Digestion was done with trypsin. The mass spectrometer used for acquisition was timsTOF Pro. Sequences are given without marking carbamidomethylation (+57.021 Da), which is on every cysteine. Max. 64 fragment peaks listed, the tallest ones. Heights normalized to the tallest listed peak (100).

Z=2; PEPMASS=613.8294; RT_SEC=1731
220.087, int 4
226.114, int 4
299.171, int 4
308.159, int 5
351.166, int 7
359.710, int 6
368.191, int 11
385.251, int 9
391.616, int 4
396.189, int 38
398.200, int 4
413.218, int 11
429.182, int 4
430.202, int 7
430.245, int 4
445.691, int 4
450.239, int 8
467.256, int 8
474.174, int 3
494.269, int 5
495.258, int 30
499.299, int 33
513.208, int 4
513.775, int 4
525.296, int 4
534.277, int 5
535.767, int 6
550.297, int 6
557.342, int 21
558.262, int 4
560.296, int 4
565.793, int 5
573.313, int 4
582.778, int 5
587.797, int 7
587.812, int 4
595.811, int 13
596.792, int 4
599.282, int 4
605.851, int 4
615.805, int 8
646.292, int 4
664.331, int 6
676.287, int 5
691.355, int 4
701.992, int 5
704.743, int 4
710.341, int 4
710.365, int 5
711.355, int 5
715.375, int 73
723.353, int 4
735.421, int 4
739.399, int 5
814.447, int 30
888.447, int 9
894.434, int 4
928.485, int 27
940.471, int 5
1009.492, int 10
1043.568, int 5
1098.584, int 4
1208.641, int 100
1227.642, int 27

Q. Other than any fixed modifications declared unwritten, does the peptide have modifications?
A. Nope.

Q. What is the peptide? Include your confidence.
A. QGINVTDNPLR (confidence 99%)

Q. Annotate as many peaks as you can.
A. y6 (715.375); b4-NH3 (396.189); y4 (499.299); y7 (814.447); b5-NH3 (495.258); y8 (928.485); b4 (413.218); y3 (385.251); b5-H2O (494.269); b3 (299.171); y10 (1098.584); b7-H2O (710.341)

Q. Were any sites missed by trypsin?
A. None present.